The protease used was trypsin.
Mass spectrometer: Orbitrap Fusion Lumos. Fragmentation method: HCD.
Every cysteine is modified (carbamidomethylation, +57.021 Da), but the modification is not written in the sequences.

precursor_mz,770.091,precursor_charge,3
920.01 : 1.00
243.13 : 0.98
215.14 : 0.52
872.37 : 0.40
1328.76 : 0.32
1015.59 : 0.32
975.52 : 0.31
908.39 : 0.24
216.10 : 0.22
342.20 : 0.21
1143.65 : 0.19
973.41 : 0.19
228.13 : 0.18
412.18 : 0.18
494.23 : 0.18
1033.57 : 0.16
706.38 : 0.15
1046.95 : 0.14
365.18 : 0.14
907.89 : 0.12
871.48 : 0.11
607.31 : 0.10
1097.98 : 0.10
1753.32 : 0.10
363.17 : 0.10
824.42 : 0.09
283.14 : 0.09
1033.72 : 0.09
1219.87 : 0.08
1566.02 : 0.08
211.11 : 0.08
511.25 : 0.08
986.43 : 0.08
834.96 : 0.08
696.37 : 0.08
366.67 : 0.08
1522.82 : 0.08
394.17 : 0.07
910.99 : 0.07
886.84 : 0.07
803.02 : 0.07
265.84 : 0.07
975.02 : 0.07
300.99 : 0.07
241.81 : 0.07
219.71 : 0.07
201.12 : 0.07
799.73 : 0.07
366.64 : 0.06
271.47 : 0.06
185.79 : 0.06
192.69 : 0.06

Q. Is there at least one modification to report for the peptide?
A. No, nothing to report.

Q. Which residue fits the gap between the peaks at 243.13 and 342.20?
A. Between the peaks lies a gap of 99.07, matching valine (V), for which the residue mass is 99.07.

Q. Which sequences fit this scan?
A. IEVQPGQEVGKGAPLVVIESMK
Confidence: almost certain, 99%

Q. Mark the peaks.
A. [(365.18, "y3"), (494.23, "y4"), (607.31, "y5"), (706.38, "y6"), (1015.59, "y9"), (1143.65, "y11"), (1328.76, "y13"), (871.48, "y17²⁺"), (920.01, "y18²⁺"), (1033.57, "y20²⁺"), (243.13, "b2"), (342.20, "b3"), (910.99, "y18-H2O²⁺"), (975.02, "y19-H2O²⁺"), (975.52, "y19-NH3²⁺"), (215.14, "a2"), (228.13, "int(VQ)"), (283.14, "int(QPG)"), (412.18, "int(PGQE)"), (511.25, "int(PGQEV)")]

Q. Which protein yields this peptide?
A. Acetyl-CoA hydrolase (CTHT_0015140, G0S1X1, Chaetomium thermophilum), residues 1337 to 1358.

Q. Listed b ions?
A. b2 and b3.

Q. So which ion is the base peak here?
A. The peak at m/z 920.01 belongs to y18²⁺, i.e. the last 18 residues (PGQEVGKGAPLVVIESMK), charge 2+.